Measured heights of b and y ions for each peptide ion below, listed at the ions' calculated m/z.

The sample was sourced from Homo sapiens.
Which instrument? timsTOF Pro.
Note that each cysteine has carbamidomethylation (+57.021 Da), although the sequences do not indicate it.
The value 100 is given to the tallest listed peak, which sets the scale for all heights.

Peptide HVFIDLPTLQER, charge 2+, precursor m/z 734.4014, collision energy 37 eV
384.20 100 b3+
497.29 13 b4+
612.31 69 b5+
725.40 33 b6+
743.40 54 y6+
856.49 26 y7+
971.52 20 y8+
1036.58 26 b9+
1084.60 10 y9+
1231.67 24 y10+

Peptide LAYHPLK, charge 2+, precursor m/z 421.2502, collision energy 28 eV
260.20 89 y2+
357.25 16 y3+
485.25 35 b4+
494.31 56 y4+
582.30 74 b5+
657.37 100 y5+
728.41 75 y6+

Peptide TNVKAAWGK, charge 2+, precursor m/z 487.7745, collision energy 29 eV
216.10 51 b2+
315.17 50 b3+
390.21 53 y3+
461.25 73 y4+
514.30 51 b5+
532.29 58 y5+
585.34 97 b6+
660.38 100 y6+
759.45 33 y7+
771.41 45 b7+
828.44 35 b8+
873.49 37 y8+

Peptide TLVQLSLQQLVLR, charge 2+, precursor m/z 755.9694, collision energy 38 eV
387.27 100 y3+
442.27 55 b4+
500.36 29 y4+
555.35 35 b5+
628.41 36 y5+
756.47 59 y6+
869.56 11 y7+
956.59 82 y8+
1069.67 36 y9+
1124.67 6 b10+
1197.73 32 y10+
1223.74 31 b11+

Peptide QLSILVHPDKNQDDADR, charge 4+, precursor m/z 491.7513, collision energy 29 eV
361.18 100 y3+
476.21 51 y4+
538.73 66 y9++
587.26 51 y10++
591.24 19 y5+
655.79 25 y11++
719.30 10 y6+
761.87 33 y13++
833.34 39 y7+
1076.46 20 y9+
1173.51 12 y10+
1310.57 17 y11+